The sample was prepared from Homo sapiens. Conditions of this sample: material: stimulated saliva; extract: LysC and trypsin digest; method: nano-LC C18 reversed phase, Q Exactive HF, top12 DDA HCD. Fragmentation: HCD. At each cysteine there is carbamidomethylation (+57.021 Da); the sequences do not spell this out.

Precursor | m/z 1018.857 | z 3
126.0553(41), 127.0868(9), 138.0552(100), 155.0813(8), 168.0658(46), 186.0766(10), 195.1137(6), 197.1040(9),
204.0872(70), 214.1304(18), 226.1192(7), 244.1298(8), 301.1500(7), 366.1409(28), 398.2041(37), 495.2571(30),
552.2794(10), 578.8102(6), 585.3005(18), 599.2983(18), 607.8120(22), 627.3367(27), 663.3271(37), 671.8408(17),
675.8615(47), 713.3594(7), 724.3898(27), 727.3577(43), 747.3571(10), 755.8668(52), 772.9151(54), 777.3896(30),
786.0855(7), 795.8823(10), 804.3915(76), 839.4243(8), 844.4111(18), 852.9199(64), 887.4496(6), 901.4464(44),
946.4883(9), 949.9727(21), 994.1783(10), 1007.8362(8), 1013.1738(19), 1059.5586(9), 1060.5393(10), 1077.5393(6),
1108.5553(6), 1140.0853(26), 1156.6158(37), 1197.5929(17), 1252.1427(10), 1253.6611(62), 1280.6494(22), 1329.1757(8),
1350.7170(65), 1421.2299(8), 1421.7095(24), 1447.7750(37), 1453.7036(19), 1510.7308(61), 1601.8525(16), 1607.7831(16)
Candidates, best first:
- GRPQGPPQQGGHQQGPPPPPPGKPQGPPPQG [secure]
Calculated mass: 3053.5332 Da
Explained intensity: 71%
Bond coverage: 17 of 30
From protein: Salivary acidic proline-rich phosphoprotein 1/2 (PRH1, P02810)
Residues: 123-153
Taxon: Homo sapiens
Residues whose order the peaks leave open: G1-R2, P3-Q9, P21-K23, P24-Q25, P29-G31
Peaks accounted for:
| m/z | ion |
|---|---|
| 127.0868 | GP-CO internal |
| 155.0813 | GP internal |
| 195.1137 | PP internal |
| 197.1040 | b2-NH3 |
| 214.1304 | b2 |
| 226.1192 | PQ internal |
| 301.1500 | y3 |
| 398.2041 | y4 |
| 495.2571 | y5 |
| 552.2794 | y6 |
| 578.8102 | y12(2+) |
| 599.2983 | b12(2+) |
| 627.3367 | y13(2+) |
| 663.3271 | b13(2+) |
| 675.8615 | y14(2+) |
| 724.3898 | y15(2+) |
| 727.3577 | b14(2+) |
| 747.3571 | b15-NH3(2+) |
| 755.8668 | b15(2+) |
| 772.9151 | y16(2+) |
| 777.3896 | y8 |
| 795.8823 | b16-NH3(2+) |
| 804.3915 | b16(2+) |
| 844.4111 | b17-NH3(2+) |
| 852.9199 | b17(2+) |
| 901.4464 | b18(2+) |
| 946.4883 | b9 |
| 949.9727 | b19(2+) |
| 1013.1738 | p-NH3(3+) |
| 1059.5586 | y11 |
| 1060.5393 | b11 |
| 1156.6158 | y12 |
| 1197.5929 | b12 |
| 1252.1427 | b25(2+) |
| 1253.6611 | y13 |
| 1280.6494 | b26(2+) |
| 1329.1757 | b27(2+) |
| 1350.7170 | y14 |
| 1447.7750 | y15 |
| 1453.7036 | b14 |
| 1510.7308 | b15 |
| 1601.8525 | y17 |
| 1607.7831 | b16 |